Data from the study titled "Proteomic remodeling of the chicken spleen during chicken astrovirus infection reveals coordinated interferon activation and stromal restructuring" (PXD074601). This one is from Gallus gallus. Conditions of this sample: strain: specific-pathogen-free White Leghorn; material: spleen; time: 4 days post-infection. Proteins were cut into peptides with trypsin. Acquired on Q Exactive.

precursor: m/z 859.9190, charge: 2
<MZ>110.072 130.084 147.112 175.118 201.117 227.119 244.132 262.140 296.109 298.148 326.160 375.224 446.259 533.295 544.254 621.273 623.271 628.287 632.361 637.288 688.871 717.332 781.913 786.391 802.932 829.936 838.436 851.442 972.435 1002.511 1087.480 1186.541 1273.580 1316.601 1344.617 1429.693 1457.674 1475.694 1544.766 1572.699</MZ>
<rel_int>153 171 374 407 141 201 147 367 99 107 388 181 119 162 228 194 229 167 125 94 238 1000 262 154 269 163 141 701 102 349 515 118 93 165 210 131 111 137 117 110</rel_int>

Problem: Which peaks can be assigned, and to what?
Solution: 147.11 is y1 +K; 262.14 is y2 +D; 375.22 is y3 +L; 446.26 is y4 +A; 533.30 is y5 +S; 632.36 is y6 +V; 1002.51 is y10; 1475.69 is y14; 717.33 is b6; 972.44 is b9 +PSA; 1087.48 is b10 +D; 544.25 is b10^2+; 1186.54 is b11 +V; 1273.58 is b12 +S; 637.29 is b12^2+; 1344.62 is b13 +A; 1457.67 is b14 +L; 1572.70 is b15 +D; 130.08 is y1-17; 244.13 is y2-18; 628.29 is b12-18^2+

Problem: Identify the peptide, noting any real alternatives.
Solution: SRPNFDPSADVSALDK (firm)